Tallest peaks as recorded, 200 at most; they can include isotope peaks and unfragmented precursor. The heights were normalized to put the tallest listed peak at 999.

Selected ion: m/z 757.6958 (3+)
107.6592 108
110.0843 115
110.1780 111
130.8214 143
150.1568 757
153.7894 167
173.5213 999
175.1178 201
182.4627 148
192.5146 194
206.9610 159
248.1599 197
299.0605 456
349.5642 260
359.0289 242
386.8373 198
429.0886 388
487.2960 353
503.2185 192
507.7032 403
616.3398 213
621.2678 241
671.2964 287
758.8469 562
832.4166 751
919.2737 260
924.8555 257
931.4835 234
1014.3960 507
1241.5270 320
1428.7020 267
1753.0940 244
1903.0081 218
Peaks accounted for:
  175.1178 y1
  487.2960 y4
  507.7032 b9^2
  616.3398 y5
  621.2678 b11^2
  832.4166 y7
  931.4835 y8
  1014.3960 b9
  1241.5270 b11
Peptide candidates:
1. (-17.03)-QGDKEETNEVQVVSEEALQR	90%
Chemical formula: C93H151N27O39
Calculated monoisotopic mass: 2270.0662 Da
Explained intensity: 32%
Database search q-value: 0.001
Protein's organism: Equus caballus
Precursor neutral mass: 2270.066 Da
Order not shown by the fragments: Q1-E9, V10-Q11, S14-E15, A17-Q19

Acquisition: Taxon: Equus caballus. Sample details: material: pregnant mare serum gonadotropin product; product: company C. The proteins had been digested by trypsin. The measurements were made on Q Exactive.